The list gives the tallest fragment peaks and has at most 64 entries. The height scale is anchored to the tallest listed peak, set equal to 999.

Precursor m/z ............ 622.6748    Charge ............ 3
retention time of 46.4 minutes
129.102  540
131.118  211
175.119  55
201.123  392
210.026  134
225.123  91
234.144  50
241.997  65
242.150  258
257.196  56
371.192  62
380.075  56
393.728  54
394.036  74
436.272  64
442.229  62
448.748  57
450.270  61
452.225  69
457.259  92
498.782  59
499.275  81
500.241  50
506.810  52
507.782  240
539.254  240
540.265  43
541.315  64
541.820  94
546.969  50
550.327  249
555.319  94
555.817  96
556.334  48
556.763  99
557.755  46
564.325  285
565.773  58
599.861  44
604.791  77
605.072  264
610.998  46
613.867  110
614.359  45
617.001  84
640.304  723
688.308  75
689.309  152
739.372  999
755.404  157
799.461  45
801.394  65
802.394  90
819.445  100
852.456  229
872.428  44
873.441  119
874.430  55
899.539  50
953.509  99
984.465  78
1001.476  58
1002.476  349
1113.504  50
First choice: DIKKGEKNTIVTSYNR (prob. 0.99)
Elemental formula: C80H136N24O27 | Calculated monoisotopic mass: 1865.0007 Da | Explained intensity: 48% | Bonds covered: 10 of 15 | Observed mass: 1865.003 Da
Assigned peaks: 175.119 (y1), 452.225 (y3), 539.254 (y4), 640.304 (y5), 739.372 (y6), 852.456 (y7), 953.509 (y8), 755.404 (y13++), 819.445 (y14++), 799.461 (b7), 457.259 (b8++), 507.782 (b9++), 564.325 (b10++), 448.748 (b8-NH3++), 498.782 (b9-H2O++), 555.319 (b10-H2O++), 201.123 (a2), 617.001 (prec-NH3+++), 257.196 (internal-KK), 555.817 (b10-H2O++ 13C)
Further peaks fit a co-eluting peptide: LQEALGMHESK (2+, m/z 621.81): 234.144 (y2), 242.150 (b2), 371.192 (b3), 442.229 (b4), 688.308 (y6), 801.394 (y7), 872.428 (y8), 1001.476 (y9)

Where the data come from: Organisms in this study: Homo sapiens and Mus musculus. Proteins were proteolysed with trypsin. Data were collected on Q Exactive.